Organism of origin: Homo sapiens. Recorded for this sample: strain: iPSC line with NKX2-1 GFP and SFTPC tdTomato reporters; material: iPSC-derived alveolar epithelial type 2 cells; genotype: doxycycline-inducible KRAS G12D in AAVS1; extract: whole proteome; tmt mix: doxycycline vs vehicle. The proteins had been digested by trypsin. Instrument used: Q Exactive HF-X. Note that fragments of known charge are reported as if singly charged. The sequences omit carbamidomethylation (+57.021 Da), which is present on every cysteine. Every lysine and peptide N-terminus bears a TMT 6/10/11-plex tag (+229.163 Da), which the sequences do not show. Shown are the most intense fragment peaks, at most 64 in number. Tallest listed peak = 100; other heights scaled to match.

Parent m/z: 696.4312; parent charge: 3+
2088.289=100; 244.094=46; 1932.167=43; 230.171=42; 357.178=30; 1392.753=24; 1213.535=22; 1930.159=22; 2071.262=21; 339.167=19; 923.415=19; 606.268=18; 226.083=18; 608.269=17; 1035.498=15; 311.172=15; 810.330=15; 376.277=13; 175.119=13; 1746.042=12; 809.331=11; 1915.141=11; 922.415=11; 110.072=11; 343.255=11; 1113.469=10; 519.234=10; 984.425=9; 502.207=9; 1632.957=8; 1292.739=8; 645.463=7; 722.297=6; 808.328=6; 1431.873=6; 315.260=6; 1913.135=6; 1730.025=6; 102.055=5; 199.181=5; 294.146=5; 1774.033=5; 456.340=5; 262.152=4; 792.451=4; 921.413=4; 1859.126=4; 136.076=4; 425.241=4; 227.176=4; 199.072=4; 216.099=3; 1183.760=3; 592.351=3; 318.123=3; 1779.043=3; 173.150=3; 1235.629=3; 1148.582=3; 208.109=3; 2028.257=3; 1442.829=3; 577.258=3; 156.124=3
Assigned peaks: [(376.277, "y1"), (645.463, "y3"), (1431.873, "y8"), (343.255, "b1"), (456.340, "b2"), (1442.829, "b9"), (315.260, "a1"), (102.055, "imm E"), (230.171, "whole tag")]
Candidate peptides:
- LIAEGNKEELRK: 90%
PTMs: only the fixed ones; Calculated monoisotopic mass: 2086.2719 Da; Bonds covered: 5 of 11; Taxon: Homo sapiens; Measured neutral mass: 2086.272 Da; Stretches of unproven order: A3-E4, G5-E9, L10-R11